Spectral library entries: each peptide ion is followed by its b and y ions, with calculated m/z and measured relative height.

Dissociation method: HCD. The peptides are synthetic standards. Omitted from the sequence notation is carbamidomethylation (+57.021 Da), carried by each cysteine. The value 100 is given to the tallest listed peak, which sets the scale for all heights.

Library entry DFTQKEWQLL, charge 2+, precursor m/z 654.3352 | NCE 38
132.102:74 [y1]
245.186:100 [y2]
263.103:100 [b2]
364.150:38 [b3]
468.217:5 [b7 2+]
492.209:27 [b4]
620.304:15 [b5]
749.346:86 [b6]
816.461:12 [y6]
935.426:24 [b7]
1063.484:12 [b8]

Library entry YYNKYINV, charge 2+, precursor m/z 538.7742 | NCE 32
118.086:49 [y1]
232.129:80 [y2]
327.134:53 [b2]
345.213:5 [y3]
441.177:30 [b3]
457.243:4 [y7 2+]
508.277:11 [y4]
569.272:76 [b4]
636.372:27 [y5]
732.335:85 [b5]
750.414:100 [y6]
845.419:47 [b6]
913.478:32 [y7]
959.462:14 [b7]

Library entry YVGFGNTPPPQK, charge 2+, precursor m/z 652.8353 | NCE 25
147.113:5 [y1]
263.139:52 [b2]
275.171:1 [y2]
320.160:19 [b3]
372.224:9 [y3]
467.229:5 [b4]
469.277:12 [y4]
493.259:3 [y9 2+]
521.769:19 [y10 2+]
524.250:2 [b5]
566.330:53 [y5]
571.304:11 [y11 2+]
638.293:2 [b6]
667.377:10 [y6]
739.341:6 [b7]
781.420:7 [y7]
836.394:1 [b8]
838.442:37 [y8]
933.446:1 [b9]
985.510:11 [y9]
1042.532:100 [y10]
1141.600:2 [y11]
1158.558:1 [b11]